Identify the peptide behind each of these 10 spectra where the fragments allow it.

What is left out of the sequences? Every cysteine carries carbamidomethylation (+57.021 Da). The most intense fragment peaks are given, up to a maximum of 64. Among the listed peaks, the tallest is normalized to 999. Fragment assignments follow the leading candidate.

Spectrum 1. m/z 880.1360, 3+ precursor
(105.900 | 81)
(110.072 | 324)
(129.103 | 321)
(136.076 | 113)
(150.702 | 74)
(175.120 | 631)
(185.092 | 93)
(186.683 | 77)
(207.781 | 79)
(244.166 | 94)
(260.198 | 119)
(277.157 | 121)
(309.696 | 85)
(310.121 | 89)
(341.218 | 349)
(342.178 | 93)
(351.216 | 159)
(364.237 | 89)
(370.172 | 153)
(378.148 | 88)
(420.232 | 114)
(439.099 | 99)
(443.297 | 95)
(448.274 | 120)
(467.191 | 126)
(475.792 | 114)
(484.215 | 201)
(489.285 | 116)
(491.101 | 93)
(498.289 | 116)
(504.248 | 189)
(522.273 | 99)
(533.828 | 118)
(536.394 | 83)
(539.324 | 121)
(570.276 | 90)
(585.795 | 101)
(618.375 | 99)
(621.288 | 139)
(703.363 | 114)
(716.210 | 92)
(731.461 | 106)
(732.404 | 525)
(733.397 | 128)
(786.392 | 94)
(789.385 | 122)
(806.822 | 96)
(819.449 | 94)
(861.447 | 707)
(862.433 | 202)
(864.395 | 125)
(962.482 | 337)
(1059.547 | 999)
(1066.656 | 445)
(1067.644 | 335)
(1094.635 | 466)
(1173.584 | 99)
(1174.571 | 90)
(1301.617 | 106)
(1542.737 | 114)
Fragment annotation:
175.12,y1+ +R
703.36,y6+
861.45,y8+ +GT
962.48,y9+ +T
1059.55,y10+ +P
1173.58,y11+ +N
1301.62,y12+ +Q
1542.74,y15+ +PSG
618.38,b5+
309.70,b5++
731.46,b6+ +L
498.29,b8++ +YT
1094.64,b9+ +V
732.40,b13++
786.39,y7-H2O+
364.24,b3-H2O+
489.29,b8-H2O++
539.32,b9-NH3++
185.09,internal-PS
370.17,internal-PSGQ
484.22,internal-PSGQN
110.07,immonium H
136.08,immonium Y
Putative peptide: RKPHVLYTVPSGQNPTGTTQGLER as its M+2 isotope, 0.90

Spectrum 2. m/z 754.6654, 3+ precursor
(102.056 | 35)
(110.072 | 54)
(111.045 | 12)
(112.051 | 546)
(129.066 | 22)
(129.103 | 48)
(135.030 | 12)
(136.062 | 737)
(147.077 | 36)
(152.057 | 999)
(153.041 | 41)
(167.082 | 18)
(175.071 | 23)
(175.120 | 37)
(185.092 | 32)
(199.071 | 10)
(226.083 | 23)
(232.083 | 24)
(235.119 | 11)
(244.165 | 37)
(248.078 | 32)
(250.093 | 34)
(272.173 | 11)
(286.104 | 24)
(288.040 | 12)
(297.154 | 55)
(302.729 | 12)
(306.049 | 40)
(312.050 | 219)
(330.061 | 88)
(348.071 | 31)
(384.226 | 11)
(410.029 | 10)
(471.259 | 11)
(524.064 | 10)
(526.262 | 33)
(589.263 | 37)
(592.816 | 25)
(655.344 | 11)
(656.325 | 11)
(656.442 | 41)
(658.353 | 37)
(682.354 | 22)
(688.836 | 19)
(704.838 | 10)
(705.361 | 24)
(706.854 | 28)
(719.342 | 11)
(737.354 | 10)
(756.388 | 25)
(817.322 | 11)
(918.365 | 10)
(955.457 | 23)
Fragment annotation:
244.17,y2+ +PK
817.32,y7+
918.37,y8+ +T
175.07,b2+ +SS
589.26,b5+ +EER
955.46,b9+
129.10,y1-H2O+
384.23,y4-H3PO4+
471.26,y5-H3PO4+
719.34,y7-H3PO4+
286.10,b3-H2O+
147.08,a2+
102.06,immonium E
Putative peptide: SSEERPPTATTNATTM[Oxidation]SAS[Phospho]PK as its M+2 isotope, 0.75; or SSEERPPTATTNATTM[Oxidation]S[Phospho]ASPK as its M+2 isotope, 0.10
Same sequence; the site is what is uncertain.

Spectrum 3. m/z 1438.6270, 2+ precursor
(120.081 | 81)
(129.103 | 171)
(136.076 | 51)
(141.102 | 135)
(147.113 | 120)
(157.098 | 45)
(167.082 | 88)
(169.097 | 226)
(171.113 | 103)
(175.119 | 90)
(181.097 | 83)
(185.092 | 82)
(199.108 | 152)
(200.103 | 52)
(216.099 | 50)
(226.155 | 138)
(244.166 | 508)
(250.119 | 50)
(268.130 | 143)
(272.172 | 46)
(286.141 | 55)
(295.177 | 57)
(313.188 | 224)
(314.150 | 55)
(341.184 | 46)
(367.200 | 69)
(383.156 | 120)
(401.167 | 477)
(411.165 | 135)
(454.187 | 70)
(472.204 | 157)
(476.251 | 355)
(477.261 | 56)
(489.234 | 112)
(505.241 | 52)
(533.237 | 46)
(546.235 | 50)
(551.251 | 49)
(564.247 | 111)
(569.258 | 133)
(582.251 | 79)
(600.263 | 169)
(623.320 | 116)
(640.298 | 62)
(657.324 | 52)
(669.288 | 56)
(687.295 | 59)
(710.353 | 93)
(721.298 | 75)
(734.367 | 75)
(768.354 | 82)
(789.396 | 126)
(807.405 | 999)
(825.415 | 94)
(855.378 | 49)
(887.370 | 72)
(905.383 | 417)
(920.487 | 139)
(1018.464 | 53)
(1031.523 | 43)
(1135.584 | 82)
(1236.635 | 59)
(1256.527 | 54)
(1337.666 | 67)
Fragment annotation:
147.11,y1+ +K
244.17,y2+ +P
411.17,y3+ +S[Phospho]
721.30,y5+ +FY
905.38,y7+ +PS
1018.46,y8+ +L
169.10,b2+ +PA
367.20,b4+ +PT
569.26,b6+ +SD
640.30,b7+ +A
768.35,b8+ +Q
855.38,b9+ +S
129.10,y1-H2O+
226.16,y2-H2O+
313.19,y3-H3PO4+
476.25,y4-H3PO4+
623.32,y5-H3PO4+
710.35,y6-H3PO4+
807.41,y7-H3PO4+
887.37,y7-H2O+
920.49,y8-H3PO4+
1135.58,y10-H3PO4+
1236.64,y11-H3PO4+
1337.67,y12-H3PO4+
551.25,b6-H2O+
141.10,a2+
157.10,internal-PS-CO
167.08,internal-PS-H2O
171.11,internal-PT-CO
181.10,internal-PT-H2O
185.09,internal-PS
199.11,internal-PT
200.10,internal-AQ
216.10,internal-QS
268.13,internal-PTS-H2O
286.14,internal-PTS
401.17,internal-PTSD
472.20,internal-PTSDA
600.26,internal-PTSDAQ
120.08,immonium F
136.08,immonium Y
Putative peptide: PAPTSDAQSSQADNATTSQLPSFYS[Phospho]PK, 0.99

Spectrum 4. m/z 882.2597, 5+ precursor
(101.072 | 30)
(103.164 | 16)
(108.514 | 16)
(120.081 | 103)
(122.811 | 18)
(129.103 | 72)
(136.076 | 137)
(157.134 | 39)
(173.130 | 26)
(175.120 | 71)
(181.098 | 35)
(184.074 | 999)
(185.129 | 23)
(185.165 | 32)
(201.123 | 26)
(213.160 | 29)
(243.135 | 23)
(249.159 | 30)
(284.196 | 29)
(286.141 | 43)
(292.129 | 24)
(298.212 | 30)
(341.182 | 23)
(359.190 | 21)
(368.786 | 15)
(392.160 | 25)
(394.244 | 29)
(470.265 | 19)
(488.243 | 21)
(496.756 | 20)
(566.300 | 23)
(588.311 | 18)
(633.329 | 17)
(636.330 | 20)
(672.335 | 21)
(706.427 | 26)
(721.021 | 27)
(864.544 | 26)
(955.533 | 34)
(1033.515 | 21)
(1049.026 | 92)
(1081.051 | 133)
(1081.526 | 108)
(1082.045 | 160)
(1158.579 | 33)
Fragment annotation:
175.12,y1+ +R
286.14,y4++ +MQH
672.34,y5+ +T
1081.05,y18++
721.02,y18+++
201.12,b2+ +LS
359.19,b4+ +AS
1158.58,b12+
341.18,b4-H2O+
173.13,a2+
284.20,internal-AVL
298.21,internal-LAI
394.24,internal-PPAK
101.07,immonium Q
136.08,immonium Y
Putative peptide: LSASLAQSLTADIVDAVLAIYQPPAKPDLHM[Oxidation]IEIMTMQHR as its M+3 isotope, 0.35; or LSASLAQSLTADIVDAVLAIYQPPAKPDLHMIEIM[Oxidation]TMQHR as its M+3 isotope, 0.10; or LSASLAQ[Deamidated]SLTADIVDAVLAIYQPPAKPDLHM[Oxidation]IEIMTMQHR as its M+2 isotope, 0.05; or LSASLAQSLTADIVDAVLAIYQ[Deamidated]PPAKPDLHM[Oxidation]IEIMTMQHR as its M+2 isotope, 0.05

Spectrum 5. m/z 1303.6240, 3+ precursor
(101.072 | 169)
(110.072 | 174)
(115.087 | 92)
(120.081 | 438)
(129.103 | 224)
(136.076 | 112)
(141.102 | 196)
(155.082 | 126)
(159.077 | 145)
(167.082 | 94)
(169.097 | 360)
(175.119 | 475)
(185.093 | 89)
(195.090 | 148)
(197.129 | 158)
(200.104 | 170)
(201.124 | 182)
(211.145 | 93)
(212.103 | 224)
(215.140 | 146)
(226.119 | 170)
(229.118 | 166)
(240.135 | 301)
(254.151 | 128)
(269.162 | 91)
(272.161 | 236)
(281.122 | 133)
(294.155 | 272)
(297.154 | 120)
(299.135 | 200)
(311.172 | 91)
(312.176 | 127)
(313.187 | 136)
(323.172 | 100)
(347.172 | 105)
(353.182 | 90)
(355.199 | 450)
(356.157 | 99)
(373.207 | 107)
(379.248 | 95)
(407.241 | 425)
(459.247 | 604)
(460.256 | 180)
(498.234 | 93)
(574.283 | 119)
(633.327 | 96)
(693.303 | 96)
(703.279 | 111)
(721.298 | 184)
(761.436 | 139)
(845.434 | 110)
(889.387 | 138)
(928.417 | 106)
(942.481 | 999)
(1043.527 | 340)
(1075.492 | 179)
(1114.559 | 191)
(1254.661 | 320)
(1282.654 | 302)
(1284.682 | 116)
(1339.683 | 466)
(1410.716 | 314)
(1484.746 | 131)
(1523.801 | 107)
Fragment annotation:
175.12,y1+ +R
312.18,y2+ +H
459.25,y3+ +F
845.43,y7+
942.48,y8+ +P
1043.53,y9+ +T
1114.56,y10+ +A
1282.65,y12+ +PA
1339.68,y13+ +G
1410.72,y14+ +A
1523.80,y15+ +L
159.08,b2+ +TG
272.16,b3+ +L
373.21,b4+ +T
254.15,b3-H2O+
355.20,b4-H2O+
928.42,b11-H2O+
1075.49,b12-H2O+
141.10,internal-PA-CO
155.08,internal-PG
169.10,internal-PA
197.13,internal-LT-H2O
200.10,internal-AQ
201.12,internal-ID-CO
212.10,internal-PN
215.14,internal-LT
226.12,internal-AGP
229.12,internal-ID
240.14,internal-PAA
297.15,internal-AGPA
299.14,internal-PNS
313.19,internal-AQL
347.17,internal-FAQ
356.16,internal-PGGSG
460.26,internal-LFAQ
101.07,immonium Q
110.07,immonium H
120.08,immonium F
Putative peptide: TGLTPGGSGSMFPAPS[Phospho]PNSTLFAQLAGPAATPGTIDFHR as its M+2 isotope, 0.45; or TGLTPGGSGS[Phospho]MFPAPSPNSTLFAQLAGPAATPGTIDFHR as its M+2 isotope, 0.15; or TGLTPGGS[Phospho]GSMFPAPSPNSTLFAQLAGPAATPGTIDFHR as its M+2 isotope, 0.10; or TGLTPGGSGSMFPAPSPNS[Phospho]TLFAQLAGPAATPGTIDFHR as its M+2 isotope, 0.05
Same sequence; the site is what is uncertain.

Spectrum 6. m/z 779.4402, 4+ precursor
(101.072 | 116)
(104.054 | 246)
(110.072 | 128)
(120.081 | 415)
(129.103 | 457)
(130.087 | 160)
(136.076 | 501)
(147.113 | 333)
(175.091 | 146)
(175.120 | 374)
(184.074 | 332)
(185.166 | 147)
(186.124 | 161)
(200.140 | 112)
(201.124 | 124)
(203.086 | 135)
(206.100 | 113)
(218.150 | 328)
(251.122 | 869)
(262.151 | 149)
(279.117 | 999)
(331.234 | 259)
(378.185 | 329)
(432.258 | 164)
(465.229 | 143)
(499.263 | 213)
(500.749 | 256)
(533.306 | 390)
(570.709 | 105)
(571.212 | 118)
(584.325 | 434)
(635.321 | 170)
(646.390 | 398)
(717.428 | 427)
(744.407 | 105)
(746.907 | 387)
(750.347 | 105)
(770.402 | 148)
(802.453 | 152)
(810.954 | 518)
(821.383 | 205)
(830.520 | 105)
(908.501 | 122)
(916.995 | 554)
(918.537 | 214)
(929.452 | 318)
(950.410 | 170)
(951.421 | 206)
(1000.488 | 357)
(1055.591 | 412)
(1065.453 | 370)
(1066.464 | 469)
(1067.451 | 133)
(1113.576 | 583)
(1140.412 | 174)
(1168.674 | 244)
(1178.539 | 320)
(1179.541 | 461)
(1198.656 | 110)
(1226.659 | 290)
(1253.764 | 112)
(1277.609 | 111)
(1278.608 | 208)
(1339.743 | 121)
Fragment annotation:
175.12,y1+ +R
584.33,y9++
746.91,y12++ +PLD
810.95,y13++ +K
917.00,y15++ +PD
1055.59,b9+
1168.67,b10+ +L
186.12,y3-H2O++
110.07,immonium H
120.08,immonium F
Putative peptide: EFVLRPLAELIPDKPLDHTRPWTLTR as its M+1 isotope, 0.90

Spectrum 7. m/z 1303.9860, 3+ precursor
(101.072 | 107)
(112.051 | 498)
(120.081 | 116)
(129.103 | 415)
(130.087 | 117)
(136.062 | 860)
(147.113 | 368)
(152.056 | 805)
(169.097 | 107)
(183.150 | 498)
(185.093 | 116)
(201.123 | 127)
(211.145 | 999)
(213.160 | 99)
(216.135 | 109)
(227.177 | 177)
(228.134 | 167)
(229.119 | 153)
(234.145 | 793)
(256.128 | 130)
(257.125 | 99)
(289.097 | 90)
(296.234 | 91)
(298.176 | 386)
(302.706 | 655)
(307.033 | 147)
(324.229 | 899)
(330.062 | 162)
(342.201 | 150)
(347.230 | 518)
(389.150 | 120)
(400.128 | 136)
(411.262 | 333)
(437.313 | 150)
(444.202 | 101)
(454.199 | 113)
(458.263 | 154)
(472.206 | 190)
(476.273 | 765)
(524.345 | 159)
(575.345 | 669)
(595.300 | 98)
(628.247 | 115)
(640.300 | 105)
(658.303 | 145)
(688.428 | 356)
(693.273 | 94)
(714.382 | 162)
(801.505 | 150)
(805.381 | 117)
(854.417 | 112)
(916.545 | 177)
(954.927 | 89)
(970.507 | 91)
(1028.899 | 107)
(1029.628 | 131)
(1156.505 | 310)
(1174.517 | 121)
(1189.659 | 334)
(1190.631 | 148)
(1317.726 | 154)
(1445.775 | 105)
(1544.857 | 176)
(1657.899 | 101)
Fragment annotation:
147.11,y1+ +K
234.15,y2+ +S
347.23,y3+ +L
476.27,y4+ +E
575.35,y5+ +V
688.43,y6+ +L
801.51,y7+ +L
916.55,y8+ +D
1029.63,y9+ +L
1189.66,y10+ +C
1317.73,y11+ +Q
1445.78,y12+ +Q
1544.86,y13+ +V
1657.90,y14+ +I
201.12,b2+ +SL
129.10,y1-H2O+
130.09,y1-NH3+
216.14,y2-H2O+
458.26,y4-H2O+
714.38,y12-H2O++
1174.52,b12-NH3+
324.23,internal-PLL
389.15,internal-CLD
437.31,internal-PLLI
472.21,internal-PASSE
101.07,immonium Q
120.08,immonium F
Putative peptide: SLTGGTNNNGQFPASSEVS[Phospho]PLLIVQQCLDLLVELSK as its M+1 isotope, 0.50; or SLTGGTNNNGQFPASS[Phospho]EVSPLLIVQQCLDLLVELSK as its M+1 isotope, 0.10; or SLTGGTNNNGQFPAS[Phospho]SEVSPLLIVQQCLDLLVELSK as its M+1 isotope, 0.10; or SLT[Phospho]GGTNNN[Deamidated]GQFPASSEVSPLLIVQQCLDLLVELSK, 0.10

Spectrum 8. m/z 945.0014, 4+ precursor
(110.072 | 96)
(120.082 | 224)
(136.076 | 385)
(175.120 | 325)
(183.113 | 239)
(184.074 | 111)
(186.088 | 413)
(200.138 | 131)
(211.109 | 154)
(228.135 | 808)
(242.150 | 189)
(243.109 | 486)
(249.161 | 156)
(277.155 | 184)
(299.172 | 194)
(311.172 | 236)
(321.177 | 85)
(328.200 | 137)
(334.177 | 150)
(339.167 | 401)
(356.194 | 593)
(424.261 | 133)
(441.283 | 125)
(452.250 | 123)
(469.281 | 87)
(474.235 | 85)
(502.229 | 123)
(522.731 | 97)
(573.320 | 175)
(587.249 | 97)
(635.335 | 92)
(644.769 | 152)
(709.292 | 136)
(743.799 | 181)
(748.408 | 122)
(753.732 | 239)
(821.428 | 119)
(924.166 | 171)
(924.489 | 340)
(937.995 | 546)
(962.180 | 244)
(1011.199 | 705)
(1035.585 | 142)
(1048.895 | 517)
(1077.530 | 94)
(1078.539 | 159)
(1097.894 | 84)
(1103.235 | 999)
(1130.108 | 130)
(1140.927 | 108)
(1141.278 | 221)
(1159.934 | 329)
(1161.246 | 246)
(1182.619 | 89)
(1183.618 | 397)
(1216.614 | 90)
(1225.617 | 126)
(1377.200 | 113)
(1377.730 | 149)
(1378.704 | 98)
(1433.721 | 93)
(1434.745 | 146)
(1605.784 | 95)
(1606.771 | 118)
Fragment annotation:
175.12,y1+ +R
573.32,y5+
821.43,y7+ +TF
1078.54,y9+ +QE
1605.78,y14+
938.00,y16++ +LR
1130.11,y19++ +RVE
753.73,y19+++
924.17,y24+++
962.18,y25+++ +N
1011.20,y26+++ +F
1048.90,y27+++ +I
1103.24,y28+++ +Y
1140.93,y29+++ +L
1159.93,y30+++ +G
1183.62,y31+++ +A
228.14,b2+ +IN
299.17,b3+ +A
356.19,b4+ +G
469.28,b5+ +L
1377.20,y24-NH3++
1433.72,y25-H2O++
211.11,b2-NH3+
339.17,b4-NH3+
452.25,b5-NH3+
200.14,a2+
328.20,a4+
441.28,a5+
186.09,internal-NA
242.15,internal-AGL
243.11,internal-NAG
249.16,internal-LY-CO
277.16,internal-LY
334.18,internal-GLY
120.08,immonium F
136.08,immonium Y
Putative peptide: INAGLYIFNPSVIDRVELRPTSIEQETFPAMVR as its M+1 isotope, 0.75; or INAGLYIFN[Deamidated]PSVIDRVELRPTSIEQETFPAMVR, 0.10
Deamidation and a 13C precursor both add about 1 Da.

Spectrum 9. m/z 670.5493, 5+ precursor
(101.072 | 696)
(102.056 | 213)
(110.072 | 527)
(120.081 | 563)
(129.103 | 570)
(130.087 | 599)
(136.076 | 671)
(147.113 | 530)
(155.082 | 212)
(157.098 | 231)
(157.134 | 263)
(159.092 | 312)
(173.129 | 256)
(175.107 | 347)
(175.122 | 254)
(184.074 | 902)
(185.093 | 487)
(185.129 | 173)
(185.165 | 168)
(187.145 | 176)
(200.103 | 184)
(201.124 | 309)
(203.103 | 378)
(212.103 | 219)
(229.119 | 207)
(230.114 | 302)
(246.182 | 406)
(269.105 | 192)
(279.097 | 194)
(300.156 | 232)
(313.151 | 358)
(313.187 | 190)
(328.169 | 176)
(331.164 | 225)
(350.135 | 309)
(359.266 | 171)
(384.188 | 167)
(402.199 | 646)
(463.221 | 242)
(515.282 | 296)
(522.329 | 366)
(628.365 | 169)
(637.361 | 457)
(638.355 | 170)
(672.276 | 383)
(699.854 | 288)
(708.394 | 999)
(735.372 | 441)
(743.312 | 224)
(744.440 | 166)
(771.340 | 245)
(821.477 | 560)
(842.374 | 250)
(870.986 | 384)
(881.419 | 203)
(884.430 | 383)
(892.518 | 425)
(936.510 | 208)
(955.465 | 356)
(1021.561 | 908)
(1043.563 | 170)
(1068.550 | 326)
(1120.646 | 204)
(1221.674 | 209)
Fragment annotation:
147.11,y1+ +K
246.18,y2+ +V
359.27,y3+ +L
522.33,y4+ +Y
637.36,y5+ +D
708.39,y6+ +A
821.48,y7+ +L
892.52,y8+ +A
1021.56,y9+ +E
1221.67,y11+ +TV
203.10,b2+ +TT
331.16,b3+ +Q
402.20,b4+ +A
515.28,b5+ +I
628.37,b6+ +L
699.85,b13++
735.37,b14++ +A
129.10,y1-H2O+
130.09,y1-NH3+
185.09,b2-H2O+
313.15,b3-H2O+
384.19,b4-H2O+
175.11,a2+
157.13,internal-AI-CO
173.13,internal-TV-CO
185.13,internal-AI
200.10,internal-QA
201.12,internal-TV
212.10,internal-TQ-H2O
229.12,internal-VE
230.11,internal-TQ
279.10,internal-DY
300.16,internal-VEA
313.19,internal-QAI
350.14,internal-YGE
463.22,internal-LADY
101.07,immonium Q
102.06,immonium E
110.07,immonium H
136.08,immonium Y
Putative peptide: TTQAILVAHYGENAVAGNSTQTVEALADYLVK as its M+1 isotope, 0.90; or TTQAILVAHYGENAVAGN[Deamidated]STQTVEALADYLVK, 0.05
Deamidation and a 13C precursor both add about 1 Da.

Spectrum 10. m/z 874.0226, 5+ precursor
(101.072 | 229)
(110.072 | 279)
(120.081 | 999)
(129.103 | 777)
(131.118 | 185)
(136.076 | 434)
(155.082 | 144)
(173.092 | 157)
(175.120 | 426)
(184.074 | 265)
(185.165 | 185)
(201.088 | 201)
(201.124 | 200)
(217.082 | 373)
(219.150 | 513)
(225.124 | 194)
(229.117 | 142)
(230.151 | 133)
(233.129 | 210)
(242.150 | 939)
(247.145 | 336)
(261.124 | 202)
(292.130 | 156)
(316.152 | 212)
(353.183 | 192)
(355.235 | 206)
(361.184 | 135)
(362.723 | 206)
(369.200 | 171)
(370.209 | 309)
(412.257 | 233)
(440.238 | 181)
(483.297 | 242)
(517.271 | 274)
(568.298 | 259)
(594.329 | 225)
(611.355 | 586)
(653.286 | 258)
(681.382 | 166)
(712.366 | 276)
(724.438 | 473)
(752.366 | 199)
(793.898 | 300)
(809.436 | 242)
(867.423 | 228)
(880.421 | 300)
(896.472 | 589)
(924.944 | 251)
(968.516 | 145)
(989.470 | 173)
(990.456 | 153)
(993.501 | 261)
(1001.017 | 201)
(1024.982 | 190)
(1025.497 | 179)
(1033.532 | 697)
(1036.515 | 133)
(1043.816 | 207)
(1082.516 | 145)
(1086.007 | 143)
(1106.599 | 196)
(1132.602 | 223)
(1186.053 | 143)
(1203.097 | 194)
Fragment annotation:
175.12,y1+ +R
369.20,y3+ +GH
440.24,y4+ +A
568.30,y5+ +Q
681.38,y6+ +I
809.44,y7+ +Q
896.47,y8+ +S
1033.53,y9+ +H
517.27,y9++
1132.60,y10+ +V
712.37,y12++ +YQ
793.90,y13++ +Y
867.42,y14++ +F
924.94,y15++ +D
989.47,y16++ +E
1024.98,y17++ +A
242.15,b2+ +IQ
355.24,b3+ +L
483.30,b4+ +Q
611.36,b5+ +Q
724.44,b6+ +L
225.12,b2-NH3+
594.33,b5-NH3+
155.08,internal-AT-H2O
173.09,internal-AT
201.09,internal-AE
201.12,internal-SL
217.08,internal-TD
292.13,internal-YQ
370.21,internal-QLQ
412.26,internal-QLVA
101.07,immonium Q
110.07,immonium H
120.08,immonium F
136.08,immonium Y
Putative peptide: IQLQQLVAATGNPNEHGTDESLAEDFYYQVHSQIQAGHR as its M+1 isotope, 0.55; or IQLQQLVAATGN[Deamidated]PNEHGTDESLAEDFYYQVHSQIQAGHR, 0.20; or IQLQQLVAATGNPN[Deamidated]EHGTDESLAEDFYYQVHSQIQAGHR, 0.20
Deamidation and a 13C precursor both add about 1 Da.

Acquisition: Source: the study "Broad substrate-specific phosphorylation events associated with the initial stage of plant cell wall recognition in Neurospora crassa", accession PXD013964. Derived from Neurospora crassa. The protease used was trypsin. Acquisition instrument: Q Exactive.